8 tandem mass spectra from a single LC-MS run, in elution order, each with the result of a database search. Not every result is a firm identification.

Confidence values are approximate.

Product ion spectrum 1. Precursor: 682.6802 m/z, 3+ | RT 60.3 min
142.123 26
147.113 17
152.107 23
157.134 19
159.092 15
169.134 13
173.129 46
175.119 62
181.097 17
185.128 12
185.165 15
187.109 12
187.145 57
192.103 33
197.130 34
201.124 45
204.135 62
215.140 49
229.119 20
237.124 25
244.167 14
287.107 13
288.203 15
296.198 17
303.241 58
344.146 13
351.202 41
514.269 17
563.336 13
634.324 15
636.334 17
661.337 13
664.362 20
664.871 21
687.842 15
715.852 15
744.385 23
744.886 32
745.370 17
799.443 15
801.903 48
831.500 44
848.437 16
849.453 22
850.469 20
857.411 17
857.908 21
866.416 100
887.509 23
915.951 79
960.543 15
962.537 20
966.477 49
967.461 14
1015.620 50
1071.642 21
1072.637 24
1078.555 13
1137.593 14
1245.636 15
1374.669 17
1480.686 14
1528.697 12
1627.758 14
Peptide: LTVEDLEK(+56.03)ERDFYFGK selected as M+1
Est. probability: 90%
Species: Homo sapiens
Peak annotations:
142.123 26 none
147.113 17 y(1)
152.107 23 none
157.134 19 none
159.092 15 none
169.134 13 none
173.129 46 internal TV-CO
175.119 62 none
181.097 17 none
185.128 12 none
185.165 15 none
187.109 12 y(2)-NH3
187.145 57 a(2)
192.103 33 none
197.130 34 b(2)-H2O
201.124 45 internal TV
204.135 62 y(2)
215.140 49 b(2)
229.119 20 internal VE
237.124 25 none
244.167 14 none
287.107 13 none
288.203 15 none
296.198 17 b(3)-H2O
303.241 58 none
344.146 13 internal VED
351.202 41 y(3)
514.269 17 y(4)
563.336 13 none
634.324 15 none
636.334 17 none
661.337 13 y(5)
664.362 20 none
664.871 21 none
687.842 15 y(10)++
715.852 15 none
744.385 23 y(11)++
744.886 32 y(11)++ 13C
745.370 17 none
799.443 15 none
801.903 48 y(12)++
831.500 44 none
848.437 16 none
849.453 22 none
850.469 20 none
857.411 17 y(13)-H2O++
857.908 21 y(13)-NH3++
866.416 100 y(13)++
887.509 23 none
915.951 79 y(14)++
960.543 15 none
962.537 20 none
966.477 49 y(15)++
967.461 14 none
1015.620 50 none
1071.642 21 none
1072.637 24 none
1078.555 13 none
1137.593 14 none
1245.636 15 y(9)
1374.669 17 y(10)
1480.686 14 none
1528.697 12 none
1627.758 14 none

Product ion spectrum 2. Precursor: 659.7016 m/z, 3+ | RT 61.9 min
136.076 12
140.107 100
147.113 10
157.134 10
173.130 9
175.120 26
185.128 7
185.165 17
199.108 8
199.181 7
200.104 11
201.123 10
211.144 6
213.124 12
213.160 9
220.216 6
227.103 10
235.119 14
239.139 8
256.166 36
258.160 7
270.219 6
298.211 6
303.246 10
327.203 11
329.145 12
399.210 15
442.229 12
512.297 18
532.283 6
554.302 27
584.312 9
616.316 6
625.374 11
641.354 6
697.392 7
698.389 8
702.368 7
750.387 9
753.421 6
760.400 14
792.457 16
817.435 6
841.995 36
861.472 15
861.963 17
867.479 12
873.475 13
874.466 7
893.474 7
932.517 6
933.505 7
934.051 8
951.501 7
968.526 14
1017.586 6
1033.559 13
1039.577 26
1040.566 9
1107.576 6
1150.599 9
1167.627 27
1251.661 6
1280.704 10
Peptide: AK(+56.03)AQELIQATNQILSHR
Est. probability: 90%
Precursor error: +1.3 ppm
Species: Homo sapiens
Peak annotations:
136.076 12 none
140.107 100 none
147.113 10 none
157.134 10 none
173.130 9 none
175.120 26 y(1)
185.128 7 none
185.165 17 none
199.108 8 none
199.181 7 none
200.104 11 none
201.123 10 none
211.144 6 none
213.124 12 none
213.160 9 none
220.216 6 none
227.103 10 none
235.119 14 none
239.139 8 b(2)-NH3
256.166 36 b(2)
258.160 7 none
270.219 6 none
298.211 6 none
303.246 10 none
327.203 11 b(3)
329.145 12 internal AQE
399.210 15 y(3)
442.229 12 internal AQEL
512.297 18 y(4)
532.283 6 none
554.302 27 none
584.312 9 b(5)
616.316 6 none
625.374 11 y(5)
641.354 6 none
697.392 7 b(6)
698.389 8 none
702.368 7 none
750.387 9 none
753.421 6 y(13)-NH3++
760.400 14 none
792.457 16 b(7)-H2O
817.435 6 y(14)-NH3++
841.995 36 none
861.472 15 y(15)++
861.963 17 none
867.479 12 y(7)
873.475 13 none
874.466 7 none
893.474 7 b(16)-NH3++
932.517 6 none
933.505 7 none
934.051 8 none
951.501 7 y(8)-NH3
968.526 14 y(8)
1017.586 6 none
1033.559 13 none
1039.577 26 y(9)
1040.566 9 none
1107.576 6 none
1150.599 9 y(10)-NH3
1167.627 27 y(10)
1251.661 6 none
1280.704 10 y(11)

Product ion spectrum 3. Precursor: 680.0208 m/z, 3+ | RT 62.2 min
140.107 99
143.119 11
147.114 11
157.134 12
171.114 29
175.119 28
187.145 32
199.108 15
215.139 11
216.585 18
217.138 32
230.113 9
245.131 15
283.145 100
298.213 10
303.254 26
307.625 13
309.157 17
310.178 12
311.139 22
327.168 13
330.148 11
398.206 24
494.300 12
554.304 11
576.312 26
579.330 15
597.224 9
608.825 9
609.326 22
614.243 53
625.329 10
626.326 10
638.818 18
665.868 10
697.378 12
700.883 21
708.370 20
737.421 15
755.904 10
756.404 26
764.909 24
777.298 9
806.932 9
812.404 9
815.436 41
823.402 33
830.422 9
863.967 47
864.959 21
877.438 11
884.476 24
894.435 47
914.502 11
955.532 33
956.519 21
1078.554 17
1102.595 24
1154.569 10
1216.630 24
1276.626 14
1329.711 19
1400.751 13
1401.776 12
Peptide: YFPTQALNFAFKDK(+56.03)YK selected as M+1
Est. probability: 90%
Peak annotations:
140.107 99 none
143.119 11 none
147.114 11 y(1)
157.134 12 none
171.114 29 none
175.119 28 none
187.145 32 none
199.108 15 none
215.139 11 none
216.585 18 none
217.138 32 none
230.113 9 none
245.131 15 none
283.145 100 a(2)
298.213 10 none
303.254 26 none
307.625 13 none
309.157 17 internal PTQ-H2O
310.178 12 y(2)
311.139 22 b(2)
327.168 13 internal PTQ
330.148 11 none
398.206 24 internal PTQA
494.300 12 y(3)
554.304 11 none
576.312 26 y(14)+++
579.330 15 none
597.224 9 none
608.825 9 y(9)++
609.326 22 y(4)
614.243 53 none
625.329 10 internal PTQALN
626.326 10 none
638.818 18 none
665.868 10 none
697.378 12 none
700.883 21 y(11)++
708.370 20 none
737.421 15 y(5)
755.904 10 y(12)-H2O++
756.404 26 y(12)-NH3++
764.909 24 y(12)++
777.298 9 none
806.932 9 y(13)-NH3++
812.404 9 none
815.436 41 y(13)++
823.402 33 none
830.422 9 none
863.967 47 y(14)++
864.959 21 none
877.438 11 none
884.476 24 y(6)
894.435 47 none
914.502 11 none
955.532 33 y(7)
956.519 21 none
1078.554 17 none
1102.595 24 y(8)
1154.569 10 none
1216.630 24 y(9)
1276.626 14 none
1329.711 19 y(10)
1400.751 13 y(11)
1401.776 12 none

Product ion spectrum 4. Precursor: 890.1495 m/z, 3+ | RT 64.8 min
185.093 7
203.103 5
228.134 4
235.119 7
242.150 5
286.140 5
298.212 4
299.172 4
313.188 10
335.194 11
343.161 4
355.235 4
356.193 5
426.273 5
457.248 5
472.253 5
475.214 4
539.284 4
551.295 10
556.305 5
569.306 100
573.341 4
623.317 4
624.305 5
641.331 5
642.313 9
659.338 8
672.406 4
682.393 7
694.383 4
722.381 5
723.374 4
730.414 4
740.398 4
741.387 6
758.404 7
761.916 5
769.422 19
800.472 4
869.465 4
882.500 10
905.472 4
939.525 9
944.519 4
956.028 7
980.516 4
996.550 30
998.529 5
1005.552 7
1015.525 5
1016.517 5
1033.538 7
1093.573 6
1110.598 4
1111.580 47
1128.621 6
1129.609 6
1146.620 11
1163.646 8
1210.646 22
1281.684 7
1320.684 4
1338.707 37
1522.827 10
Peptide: TTTGNK(+56.03)VFGALK(+56.03)GAVDGGLSIPHSTK
Est. probability: 90%
Precursor error: +1.3 ppm
Species: Homo sapiens
Peak annotations:
185.093 7 b(2)-H2O
203.103 5 b(2)
228.134 4 internal GAV
235.119 7 internal PH
242.150 5 internal K(+56.03)G
286.140 5 b(3)-H2O
298.212 4 internal LK(+56.03)
299.172 4 internal NK(+56.03)
313.188 10 internal K(+56.03)GA
335.194 11 y(3)
343.161 4 b(4)-H2O
355.235 4 internal LK(+56.03)G
356.193 5 internal GNK(+56.03)
426.273 5 internal GALK(+56.03)
457.248 5 none
472.253 5 y(4)
475.214 4 b(5)
539.284 4 none
551.295 10 y(5)-H2O
556.305 5 none
569.306 100 y(5)
573.341 4 none
623.317 4 none
624.305 5 none
641.331 5 none
642.313 9 b(6)-NH3
659.338 8 b(6)
672.406 4 none
682.393 7 y(6)
694.383 4 b(13)++
722.381 5 none
723.374 4 none
730.414 4 a(7)
740.398 4 b(7)-H2O
741.387 6 b(7)-NH3
758.404 7 b(7)
761.916 5 y(15)++
769.422 19 y(7)
800.472 4 none
869.465 4 none
882.500 10 y(8)
905.472 4 b(8)
939.525 9 y(9)
944.519 4 none
956.028 7 y(19)++
980.516 4 none
996.550 30 y(10)
998.529 5 none
1005.552 7 y(20)++
1015.525 5 b(10)-H2O
1016.517 5 b(10)-NH3
1033.538 7 b(10)
1093.573 6 y(11)-H2O
1110.598 4 none
1111.580 47 y(11)
1128.621 6 none
1129.609 6 none
1146.620 11 b(11)
1163.646 8 none
1210.646 22 y(12)
1281.684 7 y(13)
1320.684 4 y(14)-H2O
1338.707 37 y(14)
1522.827 10 y(15)

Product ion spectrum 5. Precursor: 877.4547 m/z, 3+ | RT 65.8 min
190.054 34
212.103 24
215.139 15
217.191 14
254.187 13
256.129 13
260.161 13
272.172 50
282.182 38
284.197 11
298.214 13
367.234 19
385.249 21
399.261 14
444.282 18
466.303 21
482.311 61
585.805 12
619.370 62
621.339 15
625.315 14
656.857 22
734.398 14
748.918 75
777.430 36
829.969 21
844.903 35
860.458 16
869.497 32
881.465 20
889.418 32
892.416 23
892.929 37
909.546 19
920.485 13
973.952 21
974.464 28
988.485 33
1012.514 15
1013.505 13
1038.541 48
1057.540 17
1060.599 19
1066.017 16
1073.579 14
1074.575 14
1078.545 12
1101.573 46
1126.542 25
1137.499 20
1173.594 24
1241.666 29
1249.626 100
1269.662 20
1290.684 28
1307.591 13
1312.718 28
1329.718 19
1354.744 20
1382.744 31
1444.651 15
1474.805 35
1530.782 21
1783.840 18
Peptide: GILTLK(+56.03)YPIEHGIVTNWDDMEK selected as M+2
Est. probability: 40%
Peak annotations:
190.054 34 none
212.103 24 none
215.139 15 none
217.191 14 none
254.187 13 none
256.129 13 none
260.161 13 none
272.172 50 none
282.182 38 none
284.197 11 b(3)
298.214 13 none
367.234 19 b(4)-H2O
385.249 21 b(4)
399.261 14 none
444.282 18 none
466.303 21 none
482.311 61 none
585.805 12 none
619.370 62 none
621.339 15 none
625.315 14 none
656.857 22 none
734.398 14 none
748.918 75 none
777.430 36 none
829.969 21 none
844.903 35 none
860.458 16 none
869.497 32 none
881.465 20 none
889.418 32 none
892.416 23 y(15)++
892.929 37 none
909.546 19 none
920.485 13 none
973.952 21 y(16)++
974.464 28 none
988.485 33 none
1012.514 15 none
1013.505 13 none
1038.541 48 none
1057.540 17 none
1060.599 19 none
1066.017 16 y(17)++
1073.579 14 none
1074.575 14 none
1078.545 12 none
1101.573 46 none
1126.542 25 none
1137.499 20 y(9)
1173.594 24 none
1241.666 29 none
1249.626 100 none
1269.662 20 none
1290.684 28 none
1307.591 13 y(11)
1312.718 28 none
1329.718 19 none
1354.744 20 none
1382.744 31 none
1444.651 15 y(12)
1474.805 35 b(13)-NH3
1530.782 21 none
1783.840 18 y(15)

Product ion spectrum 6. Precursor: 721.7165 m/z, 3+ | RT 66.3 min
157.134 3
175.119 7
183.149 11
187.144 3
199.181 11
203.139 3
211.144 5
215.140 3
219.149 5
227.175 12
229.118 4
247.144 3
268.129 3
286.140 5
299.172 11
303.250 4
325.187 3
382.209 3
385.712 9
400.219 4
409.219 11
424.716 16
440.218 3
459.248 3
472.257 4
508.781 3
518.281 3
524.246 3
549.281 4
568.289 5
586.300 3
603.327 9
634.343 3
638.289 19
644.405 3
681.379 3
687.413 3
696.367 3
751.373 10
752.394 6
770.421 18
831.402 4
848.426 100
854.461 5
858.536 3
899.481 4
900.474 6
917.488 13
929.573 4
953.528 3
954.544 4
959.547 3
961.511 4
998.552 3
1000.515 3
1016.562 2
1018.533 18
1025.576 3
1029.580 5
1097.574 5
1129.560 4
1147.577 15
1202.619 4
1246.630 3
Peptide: NK(+56.03)TWK(+56.03)FVEGLPINDFSR
Est. probability: 85%
Precursor error: +5.4 ppm
Species: Homo sapiens
Peak annotations:
157.134 3 none
175.119 7 y(1)
183.149 11 internal LP-CO
187.144 3 none
199.181 11 none
203.139 3 none
211.144 5 internal LP
215.140 3 none
219.149 5 internal FV-CO
227.175 12 none
229.118 4 internal VE
247.144 3 internal FV
268.129 3 internal VEG-H2O
286.140 5 internal VEG
299.172 11 b(2)
303.250 4 none
325.187 3 internal PIN
382.209 3 b(3)-H2O
385.712 9 b(5)++
400.219 4 b(3)
409.219 11 y(3)
424.716 16 y(7)++
440.218 3 none
459.248 3 b(6)++
472.257 4 y(8)-H2O++
508.781 3 b(7)++
518.281 3 none
524.246 3 y(4)
549.281 4 none
568.289 5 b(4)-H2O
586.300 3 b(4)
603.327 9 none
634.343 3 none
638.289 19 y(5)
644.405 3 none
681.379 3 none
687.413 3 none
696.367 3 none
751.373 10 y(6)
752.394 6 none
770.421 18 b(5)
831.402 4 y(7)-NH3
848.426 100 y(7)
854.461 5 none
858.536 3 none
899.481 4 b(6)-H2O
900.474 6 none
917.488 13 b(6)
929.573 4 none
953.528 3 none
954.544 4 none
959.547 3 none
961.511 4 y(8)
998.552 3 b(7)-H2O
1000.515 3 y(9)-H2O
1016.562 2 b(7)
1018.533 18 y(9)
1025.576 3 none
1029.580 5 none
1097.574 5 none
1129.560 4 y(10)-H2O
1147.577 15 y(10)
1202.619 4 b(9)
1246.630 3 none

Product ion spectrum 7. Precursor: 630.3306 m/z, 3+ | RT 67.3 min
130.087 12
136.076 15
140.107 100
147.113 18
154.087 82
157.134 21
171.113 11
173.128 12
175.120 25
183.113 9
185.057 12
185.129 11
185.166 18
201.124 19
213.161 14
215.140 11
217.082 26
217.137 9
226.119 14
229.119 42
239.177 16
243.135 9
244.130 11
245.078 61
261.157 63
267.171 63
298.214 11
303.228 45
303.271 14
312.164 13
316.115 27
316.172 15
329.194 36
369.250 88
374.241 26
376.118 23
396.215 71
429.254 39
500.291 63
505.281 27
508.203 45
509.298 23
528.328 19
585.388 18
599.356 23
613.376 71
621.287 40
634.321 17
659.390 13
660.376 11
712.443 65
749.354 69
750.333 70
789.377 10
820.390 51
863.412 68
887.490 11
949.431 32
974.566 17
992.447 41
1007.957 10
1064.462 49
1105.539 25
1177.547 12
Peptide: AIK(+56.03)MLVLDEADEMLNK
Est. probability: 90%
Precursor error: +0.7 ppm
Species: Homo sapiens
Peak annotations:
130.087 12 y(1)-NH3
136.076 15 none
140.107 100 none
147.113 18 y(1)
154.087 82 none
157.134 21 a(2)
171.113 11 none
173.128 12 none
175.120 25 none
183.113 9 none
185.057 12 none
185.129 11 b(2)
185.166 18 none
201.124 19 none
213.161 14 none
215.140 11 none
217.082 26 none
217.137 9 none
226.119 14 none
229.119 42 none
239.177 16 none
243.135 9 none
244.130 11 y(2)-NH3
245.078 61 none
261.157 63 y(2)
267.171 63 none
298.214 11 none
303.228 45 none
303.271 14 none
312.164 13 none
316.115 27 internal DEA
316.172 15 none
329.194 36 none
369.250 88 b(3)
374.241 26 y(3)
376.118 23 internal DEM
396.215 71 none
429.254 39 internal IK(+56.03)M
500.291 63 b(4)
505.281 27 y(4)
508.203 45 none
509.298 23 none
528.328 19 none
585.388 18 none
599.356 23 none
613.376 71 b(5)
621.287 40 none
634.321 17 y(5)
659.390 13 none
660.376 11 none
712.443 65 b(6)
749.354 69 y(6)
750.333 70 none
789.377 10 none
820.390 51 y(7)
863.412 68 none
887.490 11 none
949.431 32 y(8)
974.566 17 none
992.447 41 none
1007.957 10 none
1064.462 49 y(9)
1105.539 25 none
1177.547 12 y(10)

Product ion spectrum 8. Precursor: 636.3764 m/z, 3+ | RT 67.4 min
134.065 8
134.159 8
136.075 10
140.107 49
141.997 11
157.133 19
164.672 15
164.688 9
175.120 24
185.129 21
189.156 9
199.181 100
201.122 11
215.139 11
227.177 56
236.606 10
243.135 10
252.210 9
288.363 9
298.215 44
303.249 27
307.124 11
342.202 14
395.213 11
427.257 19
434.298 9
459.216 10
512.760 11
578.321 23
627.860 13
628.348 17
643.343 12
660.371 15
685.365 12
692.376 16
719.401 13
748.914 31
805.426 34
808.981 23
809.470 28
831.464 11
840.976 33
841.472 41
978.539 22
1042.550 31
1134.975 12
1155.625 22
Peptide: LIALLEVLSQK(+56.03)K(+56.03)M(+15.99)HR
Est. probability: 80%
Peak annotations:
134.065 8 none
134.159 8 none
136.075 10 none
140.107 49 none
141.997 11 none
157.133 19 internal IA-CO
164.672 15 none
164.688 9 none
175.120 24 y(1)
185.129 21 internal IA
189.156 9 none
199.181 100 a(2)
201.122 11 internal LS
215.139 11 internal LE-CO
227.177 56 b(2)
236.606 10 none
243.135 10 internal LE
252.210 9 none
288.363 9 none
298.215 44 b(3)
303.249 27 none
307.124 11 none
342.202 14 internal LEV
395.213 11 y(3)-CH4SO
427.257 19 internal ALLE
434.298 9 none
459.216 10 y(3)
512.760 11 none
578.321 23 y(8)++
627.860 13 y(9)++
628.348 17 none
643.343 12 y(4)
660.371 15 none
685.365 12 none
692.376 16 y(10)++
719.401 13 none
748.914 31 y(11)++
805.426 34 none
808.981 23 y(13)-CH4SO++
809.470 28 none
831.464 11 none
840.976 33 y(13)++
841.472 41 y(13)++ 13C
978.539 22 none
1042.550 31 y(7)
1134.975 12 none
1155.625 22 y(8)

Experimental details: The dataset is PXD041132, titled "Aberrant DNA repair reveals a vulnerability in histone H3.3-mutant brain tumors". The sample was taken from Homo sapiens. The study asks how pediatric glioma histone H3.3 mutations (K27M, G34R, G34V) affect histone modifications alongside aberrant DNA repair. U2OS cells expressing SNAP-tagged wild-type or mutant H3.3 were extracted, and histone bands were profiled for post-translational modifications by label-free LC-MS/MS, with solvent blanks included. Recorded for this sample: strain: U2OS; material: cells (histone gel bands from total extract). Proteolytic enzyme: trypsin. MS2 spectra: HCD, acquired on Q Exactive HF.